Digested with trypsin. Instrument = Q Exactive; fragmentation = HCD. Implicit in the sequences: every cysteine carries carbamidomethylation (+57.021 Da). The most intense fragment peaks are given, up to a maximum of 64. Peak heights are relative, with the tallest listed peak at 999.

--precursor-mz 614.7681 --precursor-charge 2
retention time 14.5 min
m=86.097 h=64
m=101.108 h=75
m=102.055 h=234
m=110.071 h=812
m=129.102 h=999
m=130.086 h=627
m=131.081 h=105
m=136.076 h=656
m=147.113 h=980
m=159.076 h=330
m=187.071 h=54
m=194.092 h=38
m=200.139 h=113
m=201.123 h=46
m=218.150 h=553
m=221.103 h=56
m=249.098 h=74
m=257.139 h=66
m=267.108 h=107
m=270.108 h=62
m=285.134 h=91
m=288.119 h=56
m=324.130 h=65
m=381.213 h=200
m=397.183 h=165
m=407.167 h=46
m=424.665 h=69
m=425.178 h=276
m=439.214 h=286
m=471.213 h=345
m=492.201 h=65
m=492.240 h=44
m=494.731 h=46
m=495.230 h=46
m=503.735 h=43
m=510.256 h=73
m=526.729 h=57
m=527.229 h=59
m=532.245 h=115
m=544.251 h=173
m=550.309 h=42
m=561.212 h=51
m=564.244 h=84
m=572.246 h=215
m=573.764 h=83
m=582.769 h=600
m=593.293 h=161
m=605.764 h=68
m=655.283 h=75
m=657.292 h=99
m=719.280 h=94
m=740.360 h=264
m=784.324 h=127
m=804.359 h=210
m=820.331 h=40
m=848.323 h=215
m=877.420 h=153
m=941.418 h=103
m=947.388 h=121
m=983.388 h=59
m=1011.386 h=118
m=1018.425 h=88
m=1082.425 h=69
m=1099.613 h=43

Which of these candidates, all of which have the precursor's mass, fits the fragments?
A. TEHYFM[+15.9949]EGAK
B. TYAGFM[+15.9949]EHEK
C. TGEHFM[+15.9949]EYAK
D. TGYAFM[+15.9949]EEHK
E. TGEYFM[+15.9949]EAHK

Answer: C (TGEHFM[+15.9949]EYAK). Match counts for b and y ions: 5 for A, 3 for B, 18 for C, 4 for D and 7 for E.

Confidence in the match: secure
Matched peaks: 129.102 is y1-H2O, 147.113 is y1, 110.071 is imm(H), 136.076 is imm(Y), 130.086 is y1-NH3, 582.769 is p-CH4SO++, 218.150 is y2, 471.213 is y7++, 159.076 is b2, 439.214 is y7-CH4SO++, 425.178 is b4, 740.360 is y6-CH4SO, 102.055 is imm(E), 848.323 is b7, 572.246 is b5, 804.359 is y6, 381.213 is y3, 544.251 is a5, 397.183 is a4, 593.293 is y5-CH4SO, 877.420 is y7-CH4SO, 784.324 is b7-CH4SO, 947.388 is b8-CH4SO, 1011.386 is b8, 532.245 is y9-CH4SO++, 200.139 is y2-H2O, 267.108 is internal EH, 131.081 is a2, 941.418 is y7, 657.292 is y5, 719.280 is b6, 285.134 is internal HF, 1018.425 is b9-CH4SO, 564.244 is y9++, 655.283 is b6-CH4SO, 101.108 is imm(K), 249.098 is internal EH-H2O, 510.256 is y4, 424.665 is b7++, 1082.425 is b9, 605.764 is p-H2O++, 257.139 is internal HF-CO, 324.130 is internal GEH, 270.108 is b3-H2O, 983.388 is a8, 527.229 is y8-H2O++ iso1, 526.729 is y8-H2O++, 288.119 is b3, 187.071 is internal GE, 561.212 is internal EHFM[+15.9949], 201.123 is y2-NH3, 407.167 is b4-H2O, 492.240 is y4-H2O, 820.331 is a7